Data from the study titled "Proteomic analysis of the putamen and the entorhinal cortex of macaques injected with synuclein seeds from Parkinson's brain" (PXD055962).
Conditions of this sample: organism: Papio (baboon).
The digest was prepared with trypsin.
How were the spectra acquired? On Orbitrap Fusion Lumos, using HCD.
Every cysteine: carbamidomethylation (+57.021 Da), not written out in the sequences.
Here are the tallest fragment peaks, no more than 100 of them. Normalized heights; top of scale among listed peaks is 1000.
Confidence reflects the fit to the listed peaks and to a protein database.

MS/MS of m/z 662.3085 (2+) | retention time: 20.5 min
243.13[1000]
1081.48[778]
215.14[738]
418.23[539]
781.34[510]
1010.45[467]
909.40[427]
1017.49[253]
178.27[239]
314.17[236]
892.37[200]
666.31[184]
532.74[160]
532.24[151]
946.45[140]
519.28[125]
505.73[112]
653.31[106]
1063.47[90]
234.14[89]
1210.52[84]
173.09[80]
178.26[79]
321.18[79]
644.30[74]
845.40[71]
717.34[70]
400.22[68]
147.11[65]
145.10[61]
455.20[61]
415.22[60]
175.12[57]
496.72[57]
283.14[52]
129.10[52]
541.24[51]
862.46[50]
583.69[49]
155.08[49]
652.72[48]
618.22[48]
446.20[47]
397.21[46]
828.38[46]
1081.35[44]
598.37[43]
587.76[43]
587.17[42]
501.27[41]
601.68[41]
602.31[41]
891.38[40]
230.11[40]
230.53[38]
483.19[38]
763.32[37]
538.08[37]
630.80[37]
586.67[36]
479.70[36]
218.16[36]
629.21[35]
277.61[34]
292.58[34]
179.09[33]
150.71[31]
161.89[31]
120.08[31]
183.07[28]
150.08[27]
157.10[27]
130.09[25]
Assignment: LEATQDM[Oxidation]TPSSK - 0.99
Modified residues: oxidation on M7 | Elemental formula: C53H90N14O23S | Monoisotopic mass: 1322.6024 Da | Error: +0.0 ppm | Share of listed intensity explained: 83% | Bond coverage: 11 of 11 | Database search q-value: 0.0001 | Observed mass: 1322.602 Da | Residues the ladder does not order: none
Peak assignments: 243.13 is b2; 1081.48 is y10; 215.14 is a2; 418.23 is y4; 781.34 is y7; 1010.45 is y9; 909.40 is y8; 1017.49 is y10-CH4SO; 314.17 is b3; 892.37 is y8-NH3; 666.31 is y6; 532.74 is y10-H2O²⁺ isotope; 532.24 is y10-H2O²⁺; 946.45 is y9-CH4SO; 519.28 is y5; 505.73 is y9²⁺; 653.31 is parent-H2O²⁺; 1063.47 is y10-H2O; 234.14 is y2; 1210.52 is y11; 173.09 is internal AT; 321.18 is y3; 845.40 is y8-CH4SO; 717.34 is y7-CH4SO; 400.22 is y4-H2O; 147.11 is y1; 145.10 is internal AT-CO; 455.20 is y8²⁺; 415.22 is b4; 496.72 is y9-H2O²⁺; 129.10 is y1-H2O; 541.24 is y10²⁺; 155.08 is internal AT-H2O; 446.20 is y8-H2O²⁺; 397.21 is b4-H2O; 501.27 is y5-H2O; 602.31 is y6-CH4SO; 891.38 is y8-H2O; 230.11 is internal TQ; 130.09 is y1-NH3